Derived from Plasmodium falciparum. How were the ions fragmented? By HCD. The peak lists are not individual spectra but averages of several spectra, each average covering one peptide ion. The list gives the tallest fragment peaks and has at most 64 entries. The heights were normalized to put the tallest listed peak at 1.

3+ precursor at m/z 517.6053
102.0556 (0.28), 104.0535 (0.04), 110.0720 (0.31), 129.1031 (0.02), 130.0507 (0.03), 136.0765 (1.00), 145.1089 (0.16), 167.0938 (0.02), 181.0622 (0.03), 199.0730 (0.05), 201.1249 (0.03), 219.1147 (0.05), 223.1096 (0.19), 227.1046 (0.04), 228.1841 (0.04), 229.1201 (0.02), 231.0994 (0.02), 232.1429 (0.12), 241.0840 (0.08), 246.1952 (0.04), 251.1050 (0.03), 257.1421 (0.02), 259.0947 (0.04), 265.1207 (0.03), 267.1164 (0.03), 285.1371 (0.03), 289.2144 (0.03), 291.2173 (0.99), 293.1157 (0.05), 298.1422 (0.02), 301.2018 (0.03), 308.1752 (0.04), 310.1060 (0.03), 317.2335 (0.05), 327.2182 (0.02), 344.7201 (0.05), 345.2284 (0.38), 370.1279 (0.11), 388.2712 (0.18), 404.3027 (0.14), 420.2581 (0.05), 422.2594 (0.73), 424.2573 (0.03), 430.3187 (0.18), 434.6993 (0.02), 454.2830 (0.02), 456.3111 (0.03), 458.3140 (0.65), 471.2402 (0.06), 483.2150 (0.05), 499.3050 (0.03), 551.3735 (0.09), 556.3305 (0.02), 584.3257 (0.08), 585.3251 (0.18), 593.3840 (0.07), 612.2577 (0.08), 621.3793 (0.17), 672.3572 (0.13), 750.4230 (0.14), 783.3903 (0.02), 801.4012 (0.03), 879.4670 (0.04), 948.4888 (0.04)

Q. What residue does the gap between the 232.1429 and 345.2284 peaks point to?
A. The separation is 113.0855, consistent with leucine or isoleucine (L/I) at residue mass 113.0841.

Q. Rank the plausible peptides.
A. [iTRAQ4plex]-SLLYEESYMK[iTRAQ4plex] (almost certain)

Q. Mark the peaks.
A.
immonium E 102.0556
immonium M 104.0535
immonium Y 136.0765
tag ion 145.1089
int. SY-CO 223.1096
int. EE-CO 231.0994
b1 232.1429
int. EE-H2O 241.0840
int. SY 251.1050
int. EE 259.0947
int. YE-CO 265.1207
y1 291.2173
int. YE 293.1157
a2 317.2335
b2-H2O 327.2182
b2 345.2284
y2 422.2594
a3 430.3187
b3 458.3140
y3 585.3251
a4 593.3840
b4 621.3793
y4 672.3572
b5 750.4230
y5-H2O 783.3903
y5 801.4012
b6 879.4670
b7-H2O 948.4888

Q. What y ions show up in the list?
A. y1, y2, y3, y4 and y5.

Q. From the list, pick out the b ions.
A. b1, b2, b3, b4, b5 and b6.